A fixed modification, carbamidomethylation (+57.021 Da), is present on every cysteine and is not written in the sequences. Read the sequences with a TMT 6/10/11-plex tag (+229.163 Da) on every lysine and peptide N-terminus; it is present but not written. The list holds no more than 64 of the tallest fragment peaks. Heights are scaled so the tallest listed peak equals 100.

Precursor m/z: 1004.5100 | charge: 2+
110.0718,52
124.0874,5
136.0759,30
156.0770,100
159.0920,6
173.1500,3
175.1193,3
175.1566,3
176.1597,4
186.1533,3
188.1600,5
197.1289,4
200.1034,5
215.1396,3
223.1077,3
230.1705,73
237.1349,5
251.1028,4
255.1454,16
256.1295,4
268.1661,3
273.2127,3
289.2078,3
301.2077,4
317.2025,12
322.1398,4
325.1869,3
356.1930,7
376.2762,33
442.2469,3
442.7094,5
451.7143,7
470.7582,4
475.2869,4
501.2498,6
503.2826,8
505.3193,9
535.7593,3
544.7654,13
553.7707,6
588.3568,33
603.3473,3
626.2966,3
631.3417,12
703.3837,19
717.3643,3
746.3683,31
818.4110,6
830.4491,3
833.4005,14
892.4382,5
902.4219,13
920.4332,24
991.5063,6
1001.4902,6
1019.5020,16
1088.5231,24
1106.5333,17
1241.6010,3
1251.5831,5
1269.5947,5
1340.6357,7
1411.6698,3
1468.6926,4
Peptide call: SWQDSSVSYAAGALTVH, 0.99
PTMs: only the fixed ones
Molecular formula: C86[13C]4H135N22[15N]O29
Calculated mass: 2006.9901 Da
Matched intensity: 73%
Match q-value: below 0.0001
Protein match: Protein MEMO1 (Memo1, Q91VH6)
Protein positions: 281-297
Taxon: Mus musculus
Precursor neutral mass: 2007.005 Da
Peaks accounted for:
  156.0770 y1+
  255.1454 y2+
  356.1930 y3+
  317.2025 b1+
  503.2826 b2+
  631.3417 b3+
  746.3683 b4+
  833.4005 b5+
  920.4332 b6+
  1019.5020 b7+
  1106.5333 b8+
  1269.5947 b9+
  1340.6357 b10+
  1411.6698 b11+
  1468.6926 b12+
  237.1349 y2-H2O+
  902.4219 b6-H2O+
  1001.4902 b7-H2O+
  1088.5231 b8-H2O+
  1251.5831 b9-H2O+
  289.2078 a1+
  475.2869 a2+
  603.3473 a3+
  892.4382 a6+
  991.5063 a7+
  1241.6010 a9+
  197.1289 int(LT-H2O)
  200.1034 int(AAG)
  215.1396 int(LT)
  223.1077 int(SY-CO)
  251.1028 int(SY)
  322.1398 int(SYA)
  110.0718 Imm-H
  136.0759 Imm-Y
  159.0920 Imm-W
  230.1705 tag ion

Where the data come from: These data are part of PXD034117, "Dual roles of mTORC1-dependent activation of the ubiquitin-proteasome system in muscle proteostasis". The sample derives from Mus musculus. The enzyme used for digestion was trypsin. Recorded on Q Exactive HF.